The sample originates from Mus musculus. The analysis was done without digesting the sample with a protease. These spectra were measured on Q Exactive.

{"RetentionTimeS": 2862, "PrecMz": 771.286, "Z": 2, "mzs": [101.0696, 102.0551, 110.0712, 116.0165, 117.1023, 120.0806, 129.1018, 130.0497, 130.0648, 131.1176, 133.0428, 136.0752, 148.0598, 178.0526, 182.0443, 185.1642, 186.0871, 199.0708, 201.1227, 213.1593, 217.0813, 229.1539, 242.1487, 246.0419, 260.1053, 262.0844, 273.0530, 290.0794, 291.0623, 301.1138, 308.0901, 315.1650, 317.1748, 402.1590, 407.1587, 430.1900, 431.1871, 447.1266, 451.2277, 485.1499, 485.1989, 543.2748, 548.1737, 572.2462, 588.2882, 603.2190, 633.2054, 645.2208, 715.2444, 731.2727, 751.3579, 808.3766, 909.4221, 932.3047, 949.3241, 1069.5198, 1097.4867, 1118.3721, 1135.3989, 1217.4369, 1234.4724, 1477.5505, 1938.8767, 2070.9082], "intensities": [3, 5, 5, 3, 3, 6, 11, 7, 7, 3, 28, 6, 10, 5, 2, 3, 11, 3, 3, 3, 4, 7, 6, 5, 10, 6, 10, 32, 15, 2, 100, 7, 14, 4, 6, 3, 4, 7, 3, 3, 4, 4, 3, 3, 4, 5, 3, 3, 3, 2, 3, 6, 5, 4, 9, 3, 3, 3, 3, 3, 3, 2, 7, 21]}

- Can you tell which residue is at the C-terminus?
  E, glutamate.

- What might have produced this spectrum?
  #1 NADTTC[Carbamidomethyl]GNDWVC[Carbamidomethyl]E (0.99)

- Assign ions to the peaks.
  102.0551: E immonium, 130.0497: y1-H2O, 133.0428: C(cam) immonium, 148.0598: y1, 186.0871: b2, 199.0708: internal DT-H2O, 217.0813: internal DT, 260.1053: internal VC[Carbamidomethyl], 262.0844: internal TC[Carbamidomethyl], 290.0794: y2-H2O, 301.1138: b3, 308.0901: y2, 402.1590: b4, 407.1587: y3, 447.1266: internal C[Carbamidomethyl]GND, 485.1989: b5-H2O, 645.2208: b6-H2O, 932.3047: b9-NH3, 949.3241: b9, 1118.3721: b10-NH3, 1135.3989: b10, 1217.4369: b11-NH3, 1234.4724: b11

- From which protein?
  Pancreatic alpha-amylase 2a5 (Amy2a5, P00688), residues 385 to 397; it is shared, with other genes numbering 3.